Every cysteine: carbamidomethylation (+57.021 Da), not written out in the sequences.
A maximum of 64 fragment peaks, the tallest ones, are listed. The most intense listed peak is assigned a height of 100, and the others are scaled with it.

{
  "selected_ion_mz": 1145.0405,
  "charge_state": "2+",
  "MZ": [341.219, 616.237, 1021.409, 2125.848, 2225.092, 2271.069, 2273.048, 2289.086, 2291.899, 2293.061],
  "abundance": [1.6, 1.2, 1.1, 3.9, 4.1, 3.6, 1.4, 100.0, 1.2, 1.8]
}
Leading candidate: M(ox)ETTHSFGNPSISVSTQQPPK
Confidence: 60%
Fragment matches: 2289.086: precursor; 341.219: y3; 616.237: b5; 1021.409: b9

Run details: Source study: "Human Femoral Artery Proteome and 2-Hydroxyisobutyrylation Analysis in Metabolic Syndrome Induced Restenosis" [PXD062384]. The sample was prepared from Homo sapiens. Tissue ground in liquid nitrogen, lysed in Triton X-100 buffer with protease inhibitors, acetone precipitated, trypsin digested, reduced and alkylated, desalted on Strata X SPE; Khib peptide enrichment for the modification analysis; timsTOF Pro LC-MS/MS. Cleaved with trypsin. MS used: timsTOF Pro. Multiply charged fragments may be listed at their singly charged m/z, since the data were charge-deconvoluted.